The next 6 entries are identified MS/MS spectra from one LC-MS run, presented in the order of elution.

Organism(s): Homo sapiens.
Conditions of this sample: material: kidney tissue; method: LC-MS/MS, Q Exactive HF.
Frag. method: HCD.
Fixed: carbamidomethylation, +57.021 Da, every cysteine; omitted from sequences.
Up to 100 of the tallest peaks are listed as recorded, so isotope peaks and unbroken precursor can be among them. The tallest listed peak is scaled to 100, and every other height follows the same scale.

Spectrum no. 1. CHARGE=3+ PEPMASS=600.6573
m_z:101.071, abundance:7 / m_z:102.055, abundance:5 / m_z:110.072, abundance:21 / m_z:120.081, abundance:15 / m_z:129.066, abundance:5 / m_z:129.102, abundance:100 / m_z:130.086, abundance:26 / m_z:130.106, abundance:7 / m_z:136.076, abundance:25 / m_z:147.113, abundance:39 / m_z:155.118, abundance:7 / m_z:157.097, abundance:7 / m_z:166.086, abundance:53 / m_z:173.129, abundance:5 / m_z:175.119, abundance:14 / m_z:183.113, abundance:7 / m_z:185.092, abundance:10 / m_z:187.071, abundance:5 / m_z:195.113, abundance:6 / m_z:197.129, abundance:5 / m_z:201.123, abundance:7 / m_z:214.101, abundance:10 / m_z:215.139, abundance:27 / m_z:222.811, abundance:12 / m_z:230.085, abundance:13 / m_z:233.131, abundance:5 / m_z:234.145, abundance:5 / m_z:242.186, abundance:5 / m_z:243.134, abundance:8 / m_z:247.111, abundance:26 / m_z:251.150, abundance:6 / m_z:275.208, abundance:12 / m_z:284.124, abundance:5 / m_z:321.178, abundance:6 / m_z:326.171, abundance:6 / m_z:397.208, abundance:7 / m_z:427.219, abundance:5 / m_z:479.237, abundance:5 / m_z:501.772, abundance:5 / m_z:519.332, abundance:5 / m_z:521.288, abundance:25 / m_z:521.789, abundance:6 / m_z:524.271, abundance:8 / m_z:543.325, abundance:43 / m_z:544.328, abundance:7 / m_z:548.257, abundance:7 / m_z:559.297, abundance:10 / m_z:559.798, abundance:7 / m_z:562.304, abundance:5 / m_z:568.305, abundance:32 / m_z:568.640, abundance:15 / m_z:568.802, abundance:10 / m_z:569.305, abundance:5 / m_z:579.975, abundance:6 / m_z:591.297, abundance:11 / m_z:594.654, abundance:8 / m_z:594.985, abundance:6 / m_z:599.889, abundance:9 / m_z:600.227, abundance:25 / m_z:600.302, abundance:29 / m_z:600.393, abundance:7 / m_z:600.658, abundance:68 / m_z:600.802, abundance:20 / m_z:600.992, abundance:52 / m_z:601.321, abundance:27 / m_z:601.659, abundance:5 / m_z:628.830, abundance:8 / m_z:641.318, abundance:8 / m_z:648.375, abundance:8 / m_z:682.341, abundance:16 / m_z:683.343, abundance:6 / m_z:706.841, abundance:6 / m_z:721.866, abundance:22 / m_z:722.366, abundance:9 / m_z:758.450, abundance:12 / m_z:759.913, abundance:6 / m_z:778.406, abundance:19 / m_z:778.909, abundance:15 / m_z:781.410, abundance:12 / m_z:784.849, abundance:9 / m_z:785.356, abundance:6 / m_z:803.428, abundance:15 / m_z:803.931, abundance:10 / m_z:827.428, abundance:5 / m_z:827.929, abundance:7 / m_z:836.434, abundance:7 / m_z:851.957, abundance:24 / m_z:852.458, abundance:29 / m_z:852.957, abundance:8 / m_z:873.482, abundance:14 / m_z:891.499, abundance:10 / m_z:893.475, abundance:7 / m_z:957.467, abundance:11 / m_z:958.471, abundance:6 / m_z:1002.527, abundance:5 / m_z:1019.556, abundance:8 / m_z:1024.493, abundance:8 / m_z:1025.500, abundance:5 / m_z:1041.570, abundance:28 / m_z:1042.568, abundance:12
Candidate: PPSLETGVQDKEMLKK, confident
Source protein: Serine/threonine-protein kinase OSR1 (OXSR1, O95747)
Location: 244-259
Order not fixed by the main ion series: L4-E5, T6-G7
Fragment ions: y1-H2O at 129.102 | parent³⁺ at 600.658 | parent³⁺ M+1 at 600.992 | y1 at 147.113 | y15³⁺ at 568.305 | y15²⁺ M+1 at 852.458 | parent³⁺ M+2 at 601.321 | y1-NH3 at 130.086 | y15²⁺ at 851.957 | b7 at 682.341 | y15³⁺ M+1 at 568.640 | y14²⁺ at 803.428 | y7-H2O at 873.482 | y2 at 275.208 | b8 at 781.410 | y14²⁺ M+1 at 803.931 | y7 at 891.499 | b12²⁺ at 641.318 | parent-H2O³⁺ at 594.654 | y8 at 1019.556 | b5 at 524.271 | b10 at 1024.493 | y5 at 648.375 | y15²⁺ M+2 at 852.957 | y1-H2O M+1 at 130.106 | imm. Q at 101.071 | b15²⁺ M+1 at 827.929 | parent-H2O³⁺ M+1 at 594.985 | b13²⁺ at 706.841 | b7 M+1 at 683.343 | b2 at 195.113 | y13²⁺ at 759.913 | y8-NH3²⁺ at 501.772 | b10 M+1 at 1025.500 | parent³⁺ M+3 at 601.659 | y4 at 519.332 | imm. E at 102.055 | internal-PSLE at 427.219 | b15²⁺ at 827.428 | y8-NH3 at 1002.527

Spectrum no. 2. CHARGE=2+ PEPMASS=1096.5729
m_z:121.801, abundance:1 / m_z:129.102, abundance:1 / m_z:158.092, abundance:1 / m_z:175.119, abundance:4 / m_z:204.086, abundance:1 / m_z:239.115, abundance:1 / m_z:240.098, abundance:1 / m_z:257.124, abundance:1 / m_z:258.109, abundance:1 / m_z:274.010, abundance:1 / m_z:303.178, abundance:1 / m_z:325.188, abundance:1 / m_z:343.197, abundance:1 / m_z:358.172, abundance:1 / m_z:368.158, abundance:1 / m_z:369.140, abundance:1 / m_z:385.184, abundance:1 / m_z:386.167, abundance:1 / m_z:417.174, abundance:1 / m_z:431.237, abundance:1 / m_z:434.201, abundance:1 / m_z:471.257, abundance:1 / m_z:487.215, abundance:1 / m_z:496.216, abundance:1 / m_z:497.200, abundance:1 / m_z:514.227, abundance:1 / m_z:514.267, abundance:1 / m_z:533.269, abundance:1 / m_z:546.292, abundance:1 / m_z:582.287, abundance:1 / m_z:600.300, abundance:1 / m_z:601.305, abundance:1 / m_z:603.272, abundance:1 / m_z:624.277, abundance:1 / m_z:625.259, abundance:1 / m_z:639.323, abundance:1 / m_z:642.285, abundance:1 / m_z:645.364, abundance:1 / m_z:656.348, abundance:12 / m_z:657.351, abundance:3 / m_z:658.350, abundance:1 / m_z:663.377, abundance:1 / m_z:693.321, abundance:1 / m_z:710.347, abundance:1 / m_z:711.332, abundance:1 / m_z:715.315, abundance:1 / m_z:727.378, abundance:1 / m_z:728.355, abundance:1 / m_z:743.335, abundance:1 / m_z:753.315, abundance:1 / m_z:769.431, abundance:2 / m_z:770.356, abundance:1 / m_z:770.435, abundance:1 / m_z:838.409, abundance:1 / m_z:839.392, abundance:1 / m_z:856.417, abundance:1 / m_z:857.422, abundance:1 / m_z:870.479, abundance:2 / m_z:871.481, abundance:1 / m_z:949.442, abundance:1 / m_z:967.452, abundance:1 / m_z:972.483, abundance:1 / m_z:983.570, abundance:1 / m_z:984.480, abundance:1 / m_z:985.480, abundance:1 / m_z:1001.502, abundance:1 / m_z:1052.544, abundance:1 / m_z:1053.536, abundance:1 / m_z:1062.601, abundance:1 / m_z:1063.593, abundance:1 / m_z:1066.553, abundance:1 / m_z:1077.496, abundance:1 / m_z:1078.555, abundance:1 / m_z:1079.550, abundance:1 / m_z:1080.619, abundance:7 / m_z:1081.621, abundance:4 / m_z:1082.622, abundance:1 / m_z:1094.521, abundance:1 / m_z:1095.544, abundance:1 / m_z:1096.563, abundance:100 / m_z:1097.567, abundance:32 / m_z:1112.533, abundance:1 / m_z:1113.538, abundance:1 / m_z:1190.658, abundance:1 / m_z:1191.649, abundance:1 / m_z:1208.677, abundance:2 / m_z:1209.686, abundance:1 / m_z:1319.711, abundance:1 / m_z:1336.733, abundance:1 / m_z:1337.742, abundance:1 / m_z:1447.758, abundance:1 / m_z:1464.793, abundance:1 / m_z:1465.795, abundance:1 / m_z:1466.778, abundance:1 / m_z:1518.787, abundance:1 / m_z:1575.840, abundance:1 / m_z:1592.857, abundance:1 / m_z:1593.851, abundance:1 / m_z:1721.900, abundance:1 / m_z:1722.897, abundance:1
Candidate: LTQQEQQQQPLTLPQQQR, confident
Source protein: Extracellular calcium-sensing receptor (CASR, P41180)
Location: 938-955
Order not fixed by the main ion series: L1-Q3, P14-Q15
Fragment ions: y5 at 656.348 | y9 at 1080.619 | y9 M+1 at 1081.621 | y1 at 175.119 | y5 M+1 at 657.351 | y6 at 769.431 | y10 at 1208.677 | y7 at 870.479 | y11 at 1336.733 | b9 at 1112.533 | y10 M+1 at 1209.686 | b7 at 856.417 | y6 M+1 at 770.435 | b8 at 984.480 | y3 at 431.237 | b5 at 600.300 | y13 at 1592.857 | y12 at 1464.793 | y12 M+1 at 1465.795 | b6 at 728.355 | y9 M+2 at 1082.622 | b4 at 471.257 | y7 M+1 at 871.481 | internal-QQE at 386.167 | b9-H2O at 1094.521 | b9 M+1 at 1113.538 | y5-NH3 at 639.323 | y10-NH3 at 1191.649 | internal-QQ at 257.124 | internal-QQE-H2O at 368.158 | y2 at 303.178 | internal-QE at 258.109 | internal-QQEQ at 514.227 | y13 M+1 at 1593.851 | b3-H2O at 325.188 | internal-QE-H2O at 240.098 | b6-NH3 at 711.332 | y11-NH3 at 1319.711 | b5-H2O at 582.287 | y12-NH3 at 1447.758 | b8-NH3 at 967.452 | y9-NH3 at 1063.593 | b8 M+1 at 985.480 | b6-H2O at 710.347 | y8 at 983.570 | y14 at 1721.900 | y11 M+1 at 1337.742 | internal-QQQ at 385.184 | b7-H2O at 838.409 | y5 M+2 at 658.350 | b7 M+1 at 857.422 | y10-H2O at 1190.658 | y13-NH3 at 1575.840 | b13-H2O at 1518.787 | b7-NH3 at 839.392 | y9-H2O at 1062.601 | y1-NH3 at 158.092 | b5 M+1 at 601.305 | y14 M+1 at 1722.897 | internal-TQQE at 487.215 | b3 at 343.197 | internal-TQQ at 358.172

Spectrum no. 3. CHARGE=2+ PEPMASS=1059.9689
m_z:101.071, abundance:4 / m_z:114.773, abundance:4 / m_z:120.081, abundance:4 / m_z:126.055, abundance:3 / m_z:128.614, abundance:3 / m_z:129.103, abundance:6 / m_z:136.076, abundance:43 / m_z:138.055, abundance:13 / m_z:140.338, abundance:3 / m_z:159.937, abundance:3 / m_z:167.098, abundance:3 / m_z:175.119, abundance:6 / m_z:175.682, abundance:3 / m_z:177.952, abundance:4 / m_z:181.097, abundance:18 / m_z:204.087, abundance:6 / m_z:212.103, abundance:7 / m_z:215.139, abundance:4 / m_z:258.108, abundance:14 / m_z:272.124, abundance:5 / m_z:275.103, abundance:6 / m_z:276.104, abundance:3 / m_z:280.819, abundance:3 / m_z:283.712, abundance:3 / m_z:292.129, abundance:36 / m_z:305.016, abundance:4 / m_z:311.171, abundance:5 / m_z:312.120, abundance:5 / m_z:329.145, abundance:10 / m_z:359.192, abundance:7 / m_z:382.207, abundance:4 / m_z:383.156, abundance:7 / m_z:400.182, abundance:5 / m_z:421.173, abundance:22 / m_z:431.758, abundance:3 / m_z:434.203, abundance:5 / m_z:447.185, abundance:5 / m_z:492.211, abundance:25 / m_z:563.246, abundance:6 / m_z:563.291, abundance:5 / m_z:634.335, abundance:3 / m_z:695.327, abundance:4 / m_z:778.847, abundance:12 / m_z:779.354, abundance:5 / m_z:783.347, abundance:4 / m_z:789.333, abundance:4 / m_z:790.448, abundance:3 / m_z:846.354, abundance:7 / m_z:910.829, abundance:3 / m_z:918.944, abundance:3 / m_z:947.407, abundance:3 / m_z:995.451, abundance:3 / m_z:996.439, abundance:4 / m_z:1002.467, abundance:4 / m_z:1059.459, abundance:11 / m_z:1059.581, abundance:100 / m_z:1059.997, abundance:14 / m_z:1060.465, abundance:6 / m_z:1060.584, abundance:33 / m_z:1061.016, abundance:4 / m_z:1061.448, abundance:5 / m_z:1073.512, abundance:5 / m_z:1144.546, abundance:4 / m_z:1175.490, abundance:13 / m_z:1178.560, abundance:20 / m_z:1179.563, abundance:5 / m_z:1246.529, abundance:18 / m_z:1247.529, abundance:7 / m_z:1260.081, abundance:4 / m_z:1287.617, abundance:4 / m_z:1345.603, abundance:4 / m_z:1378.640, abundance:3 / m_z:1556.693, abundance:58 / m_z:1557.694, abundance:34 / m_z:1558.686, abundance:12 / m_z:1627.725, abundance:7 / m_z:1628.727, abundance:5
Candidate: YQEAAPNVANNTGPHAASCF, confident
Source protein: Catenin delta-1 (CTNND1, O60716)
Location: 600-619
Order not fixed by the main ion series: Y1-Q2, P6-N7, P14-F20
Fragment ions: y15 at 1556.693 | imm. Y at 136.076 | b2 at 292.129 | y15 M+1 at 1557.694 | b4 at 492.211 | b3 at 421.173 | y12 at 1246.529 | internal-QE at 258.108 | y11 at 1175.490 | y15²⁺ at 778.847 | y15 M+2 at 1558.686 | internal-QEA at 329.145 | internal-PN at 212.103 | y16 at 1627.725 | y8 at 846.354 | y12 M+1 at 1247.529 | b5 at 563.246 | b2-NH3 at 275.103 | internal-QEAA at 400.182 | y15²⁺ M+1 at 779.354 | internal-PNV at 311.171 | y16 M+1 at 1628.727 | internal-EAA at 272.124 | y7 at 789.333 | y13 at 1345.603 | internal-APNV at 382.207 | imm. Q at 101.071 | imm. F at 120.081 | y9 at 947.407

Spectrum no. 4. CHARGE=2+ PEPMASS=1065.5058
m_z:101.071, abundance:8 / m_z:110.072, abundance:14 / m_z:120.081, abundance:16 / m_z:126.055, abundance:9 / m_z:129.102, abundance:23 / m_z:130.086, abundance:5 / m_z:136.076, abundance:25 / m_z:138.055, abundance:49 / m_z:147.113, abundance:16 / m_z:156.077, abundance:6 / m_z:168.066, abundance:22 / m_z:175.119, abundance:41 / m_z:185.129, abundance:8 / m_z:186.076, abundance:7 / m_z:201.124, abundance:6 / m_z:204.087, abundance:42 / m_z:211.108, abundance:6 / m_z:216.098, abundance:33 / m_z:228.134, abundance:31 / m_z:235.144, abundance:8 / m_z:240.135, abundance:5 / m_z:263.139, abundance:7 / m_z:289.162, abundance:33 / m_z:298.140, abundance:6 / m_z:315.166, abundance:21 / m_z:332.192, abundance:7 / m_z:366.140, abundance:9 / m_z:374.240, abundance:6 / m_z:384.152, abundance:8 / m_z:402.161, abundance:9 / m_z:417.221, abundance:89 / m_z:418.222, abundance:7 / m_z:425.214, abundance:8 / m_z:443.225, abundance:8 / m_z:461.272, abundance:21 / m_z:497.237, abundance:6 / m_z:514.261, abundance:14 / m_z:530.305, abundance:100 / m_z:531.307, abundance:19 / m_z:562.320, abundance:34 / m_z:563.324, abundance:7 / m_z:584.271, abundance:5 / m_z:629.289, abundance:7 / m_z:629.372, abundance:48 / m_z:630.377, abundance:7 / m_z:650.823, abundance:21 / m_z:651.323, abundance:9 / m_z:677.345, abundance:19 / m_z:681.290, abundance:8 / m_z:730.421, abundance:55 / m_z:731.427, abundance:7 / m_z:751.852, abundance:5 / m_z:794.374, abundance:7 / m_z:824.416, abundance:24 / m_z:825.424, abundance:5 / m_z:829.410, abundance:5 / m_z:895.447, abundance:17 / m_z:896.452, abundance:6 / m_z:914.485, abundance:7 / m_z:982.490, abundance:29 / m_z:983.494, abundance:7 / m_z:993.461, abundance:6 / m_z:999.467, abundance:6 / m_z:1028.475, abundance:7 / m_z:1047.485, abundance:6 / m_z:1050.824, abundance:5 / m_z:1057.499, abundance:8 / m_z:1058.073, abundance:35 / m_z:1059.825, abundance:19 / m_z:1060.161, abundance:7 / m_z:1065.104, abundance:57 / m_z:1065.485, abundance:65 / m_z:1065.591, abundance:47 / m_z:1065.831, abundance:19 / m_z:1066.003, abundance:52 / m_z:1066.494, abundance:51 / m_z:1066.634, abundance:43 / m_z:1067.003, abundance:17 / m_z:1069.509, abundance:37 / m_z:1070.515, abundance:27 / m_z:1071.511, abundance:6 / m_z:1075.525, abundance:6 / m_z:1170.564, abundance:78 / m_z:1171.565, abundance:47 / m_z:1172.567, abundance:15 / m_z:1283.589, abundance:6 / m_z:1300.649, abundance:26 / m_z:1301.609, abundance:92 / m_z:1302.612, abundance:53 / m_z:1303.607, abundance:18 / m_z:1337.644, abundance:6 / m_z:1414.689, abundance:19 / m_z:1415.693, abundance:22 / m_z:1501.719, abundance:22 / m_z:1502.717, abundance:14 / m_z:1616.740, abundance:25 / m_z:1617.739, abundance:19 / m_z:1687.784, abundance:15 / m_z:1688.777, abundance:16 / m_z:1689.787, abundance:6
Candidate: LNSQADSLMTSSAFDTSQVK, confident
Source protein: Spectrin alpha chain, non-erythrocytic 1 (SPTAN1, Q13813)
Location: 1717-1736
Order not fixed by the main ion series: L1-N2, Q18-V19
Fragment ions: y12 at 1301.609 | y11 at 1170.564 | y12 M+1 at 1302.612 | y11 M+1 at 1171.565 | y10 at 1069.509 | y5 at 562.320 | b2 at 228.134 | y9 at 982.490 | y10 M+1 at 1070.515 | y15 at 1616.740 | y7 at 824.416 | y1-H2O at 129.102 | y14 at 1501.719 | y13 M+1 at 1415.693 | b3 at 315.166 | y4 at 461.272 | y13 at 1414.689 | y15 M+1 at 1617.739 | y6 at 677.345 | y12 M+2 at 1303.607 | y8 at 895.447 | y1 at 147.113 | y16 M+1 at 1688.777 | imm. F at 120.081 | y16 at 1687.784 | y11 M+2 at 1172.567 | y14 M+1 at 1502.717 | b5 at 514.261 | internal-SQAD at 402.161 | b4 at 443.225 | b4-H2O at 425.214 | imm. Q at 101.071 | y5 M+1 at 563.324 | b6 at 629.289 | y9 M+1 at 983.494 | y3 at 374.240 | y12-H2O at 1283.589 | b5-NH3 at 497.237 | y8 M+1 at 896.452 | y16 M+2 at 1689.787 | b2-NH3 at 211.108 | y10 M+2 at 1071.511 | b3-NH3 at 298.140 | y7 M+1 at 825.424 | y1-NH3 at 130.086 | b8 at 829.410

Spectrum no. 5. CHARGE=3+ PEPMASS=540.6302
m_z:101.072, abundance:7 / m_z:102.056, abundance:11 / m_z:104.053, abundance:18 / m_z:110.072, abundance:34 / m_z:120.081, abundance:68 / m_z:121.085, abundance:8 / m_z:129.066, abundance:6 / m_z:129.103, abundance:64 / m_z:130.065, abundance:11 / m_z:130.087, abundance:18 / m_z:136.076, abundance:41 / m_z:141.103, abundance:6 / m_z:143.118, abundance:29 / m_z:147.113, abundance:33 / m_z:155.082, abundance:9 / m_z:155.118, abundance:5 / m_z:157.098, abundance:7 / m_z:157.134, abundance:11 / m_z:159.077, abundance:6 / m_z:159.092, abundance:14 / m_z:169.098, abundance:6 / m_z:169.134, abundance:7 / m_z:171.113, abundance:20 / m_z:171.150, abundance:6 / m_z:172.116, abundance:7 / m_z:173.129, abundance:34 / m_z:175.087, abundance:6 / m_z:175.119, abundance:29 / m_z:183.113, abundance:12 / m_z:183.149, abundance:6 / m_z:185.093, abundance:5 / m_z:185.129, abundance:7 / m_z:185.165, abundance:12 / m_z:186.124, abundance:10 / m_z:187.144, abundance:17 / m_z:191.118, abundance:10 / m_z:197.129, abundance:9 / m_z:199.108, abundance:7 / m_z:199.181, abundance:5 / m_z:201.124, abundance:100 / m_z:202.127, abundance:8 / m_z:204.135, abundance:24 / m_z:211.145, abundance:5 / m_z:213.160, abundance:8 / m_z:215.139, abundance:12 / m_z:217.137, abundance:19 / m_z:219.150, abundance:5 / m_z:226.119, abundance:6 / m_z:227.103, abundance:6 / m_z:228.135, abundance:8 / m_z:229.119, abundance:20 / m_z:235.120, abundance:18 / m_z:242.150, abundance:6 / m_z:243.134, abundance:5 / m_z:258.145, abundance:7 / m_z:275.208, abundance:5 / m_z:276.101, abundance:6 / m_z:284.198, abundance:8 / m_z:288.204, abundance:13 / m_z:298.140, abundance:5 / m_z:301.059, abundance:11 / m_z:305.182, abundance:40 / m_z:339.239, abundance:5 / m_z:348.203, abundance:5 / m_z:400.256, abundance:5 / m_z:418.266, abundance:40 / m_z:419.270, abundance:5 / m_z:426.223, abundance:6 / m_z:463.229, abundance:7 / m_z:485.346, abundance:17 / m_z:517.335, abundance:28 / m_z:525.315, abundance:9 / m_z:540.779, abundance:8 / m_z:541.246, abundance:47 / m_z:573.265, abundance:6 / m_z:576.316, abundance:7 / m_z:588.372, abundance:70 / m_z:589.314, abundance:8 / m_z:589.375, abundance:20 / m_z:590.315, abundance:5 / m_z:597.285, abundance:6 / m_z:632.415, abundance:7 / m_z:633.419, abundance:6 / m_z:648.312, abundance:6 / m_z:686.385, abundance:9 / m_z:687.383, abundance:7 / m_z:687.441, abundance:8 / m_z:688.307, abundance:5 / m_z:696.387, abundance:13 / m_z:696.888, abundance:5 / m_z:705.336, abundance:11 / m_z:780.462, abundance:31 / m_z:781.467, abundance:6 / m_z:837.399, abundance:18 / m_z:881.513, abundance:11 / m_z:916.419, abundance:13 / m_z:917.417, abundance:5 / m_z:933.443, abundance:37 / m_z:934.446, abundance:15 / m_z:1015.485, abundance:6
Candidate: DLPHIENGGVAVLTGK, confident
Source protein: Apoptosis-inducing factor 1, mitochondrial (AIFM1, O95831)
Location: 216-231
Order not fixed by the main ion series: D1-L2, P3-H4, E6-G9
Fragment ions: a2 at 201.124 | y6 at 588.372 | y1-H2O at 129.103 | y3 at 305.182 | y4 at 418.266 | b9 at 933.443 | imm. H at 110.072 | y1 at 147.113 | y5 at 517.335 | y2 at 204.135 | b2 at 229.119 | y6 M+1 at 589.375 | y1-NH3 at 130.087 | b9 M+1 at 934.446 | b9-NH3 at 916.419 | y14²⁺ at 696.387 | imm. E at 102.056 | y2-H2O at 186.124 | internal-GVA at 228.135 | internal-AVL at 284.198 | y7 at 687.441 | a2 M+1 at 202.127 | b5 at 576.316 | b4 at 463.229 | internal-PHIENG at 648.312 | b10-NH3 at 1015.485 | y14²⁺ M+1 at 696.888 | b9-NH3 M+1 at 917.417 | internal-LPH at 348.203 | y4 M+1 at 419.270 | y4-H2O at 400.256

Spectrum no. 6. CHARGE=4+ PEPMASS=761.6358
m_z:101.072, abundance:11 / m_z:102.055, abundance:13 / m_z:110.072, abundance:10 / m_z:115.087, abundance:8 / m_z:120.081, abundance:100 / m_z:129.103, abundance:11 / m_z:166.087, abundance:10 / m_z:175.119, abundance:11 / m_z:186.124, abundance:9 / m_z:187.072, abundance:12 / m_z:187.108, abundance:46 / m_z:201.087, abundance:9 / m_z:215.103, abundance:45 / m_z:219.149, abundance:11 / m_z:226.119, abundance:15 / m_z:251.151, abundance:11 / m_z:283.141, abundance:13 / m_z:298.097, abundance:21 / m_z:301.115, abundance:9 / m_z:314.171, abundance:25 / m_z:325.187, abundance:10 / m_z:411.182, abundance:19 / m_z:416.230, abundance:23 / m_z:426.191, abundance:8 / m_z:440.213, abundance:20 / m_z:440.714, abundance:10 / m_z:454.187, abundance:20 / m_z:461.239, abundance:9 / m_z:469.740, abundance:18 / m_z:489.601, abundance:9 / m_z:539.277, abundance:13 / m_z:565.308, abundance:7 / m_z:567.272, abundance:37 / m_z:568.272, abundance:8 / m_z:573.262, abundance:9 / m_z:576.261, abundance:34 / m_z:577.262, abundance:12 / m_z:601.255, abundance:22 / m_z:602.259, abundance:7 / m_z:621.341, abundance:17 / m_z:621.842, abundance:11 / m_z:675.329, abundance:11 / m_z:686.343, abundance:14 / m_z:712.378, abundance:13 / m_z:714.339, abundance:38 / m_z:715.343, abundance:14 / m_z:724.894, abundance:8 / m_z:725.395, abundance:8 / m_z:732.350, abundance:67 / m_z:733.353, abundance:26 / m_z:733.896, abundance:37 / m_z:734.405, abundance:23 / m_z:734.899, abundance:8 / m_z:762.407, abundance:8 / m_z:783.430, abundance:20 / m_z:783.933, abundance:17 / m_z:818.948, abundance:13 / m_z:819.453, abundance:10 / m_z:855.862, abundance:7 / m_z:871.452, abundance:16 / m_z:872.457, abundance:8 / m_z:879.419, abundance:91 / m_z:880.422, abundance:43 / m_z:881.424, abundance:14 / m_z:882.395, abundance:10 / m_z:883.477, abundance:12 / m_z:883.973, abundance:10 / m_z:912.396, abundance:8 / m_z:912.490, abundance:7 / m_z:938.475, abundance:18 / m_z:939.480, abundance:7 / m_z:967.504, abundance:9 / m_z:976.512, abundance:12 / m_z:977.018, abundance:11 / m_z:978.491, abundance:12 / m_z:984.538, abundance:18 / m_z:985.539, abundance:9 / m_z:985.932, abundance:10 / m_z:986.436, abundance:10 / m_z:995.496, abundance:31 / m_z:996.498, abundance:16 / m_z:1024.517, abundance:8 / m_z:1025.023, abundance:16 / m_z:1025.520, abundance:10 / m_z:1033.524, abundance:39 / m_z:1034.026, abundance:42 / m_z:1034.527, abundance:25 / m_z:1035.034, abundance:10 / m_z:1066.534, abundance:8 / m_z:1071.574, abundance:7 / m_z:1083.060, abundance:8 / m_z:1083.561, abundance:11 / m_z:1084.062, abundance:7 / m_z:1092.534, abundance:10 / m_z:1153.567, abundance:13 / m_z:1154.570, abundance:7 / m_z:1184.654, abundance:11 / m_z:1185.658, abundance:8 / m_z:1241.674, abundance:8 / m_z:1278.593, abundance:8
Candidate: EKKEEQVISLGPQVAEGENVFGVCHIF, confident
Source protein: Small ribosomal subunit protein uS11 (RPS14, P62263)
Location: 8-34
Order not fixed by the main ion series: E1-V7, P12-Q13, G17-E18, H25-I26
Fragment ions: imm. F at 120.081 | y7 at 879.419 | y6 at 732.350 | y7 M+1 at 880.422 | b19²⁺ M+1 at 1034.026 | b19²⁺ at 1033.524 | b13²⁺ at 733.896 | y4 at 576.261 | y6 M+1 at 733.353 | b19²⁺ M+2 at 1034.527 | y3 at 416.230 | b13²⁺ M+1 at 734.405 | internal-CH at 298.097 | y7²⁺ at 440.213 | b14²⁺ at 783.430 | internal-GVCH at 454.187 | internal-CHI at 411.182 | b8 at 984.538 | b11²⁺ at 621.341 | b14²⁺ M+1 at 783.933 | b7 at 871.452 | b19-H2O²⁺ M+1 at 1025.023 | internal-PQ at 226.119 | y7 M+2 at 881.424 | internal-GPQ at 283.141 | b15²⁺ at 818.948 | a1 at 102.055 | b18²⁺ at 976.512 | b16²⁺ at 883.477 | y8 at 978.491 | internal-EG at 187.072 | y4 M+1 at 577.262 | b20²⁺ M+1 at 1083.561 | b18²⁺ M+1 at 977.018 | internal-HI at 251.151 | y5 at 675.329 | b10 at 1184.654 | b11²⁺ M+1 at 621.842 | imm. Q at 101.072 | b19²⁺ M+3 at 1035.034 | imm. H at 110.072 | b19-H2O²⁺ M+2 at 1025.520 | b15²⁺ M+1 at 819.453 | internal-PQV at 325.187 | y9 at 1092.534 | y1 at 166.087 | y7²⁺ M+1 at 440.714 | b16²⁺ M+1 at 883.973 | b13³⁺ at 489.601 | internal-GEN at 301.115 | internal-AE at 201.087 | b8-NH3 at 967.504 | b8 M+1 at 985.539 | b20²⁺ at 1083.060 | b10 M+1 at 1185.658 | y11 at 1278.593 | b7 M+1 at 872.457 | b19-H2O²⁺ at 1024.517 | b13-H2O²⁺ at 724.894 | b11 at 1241.674 | b13-H2O²⁺ M+1 at 725.395 | b20²⁺ M+2 at 1084.062 | b9 at 1071.574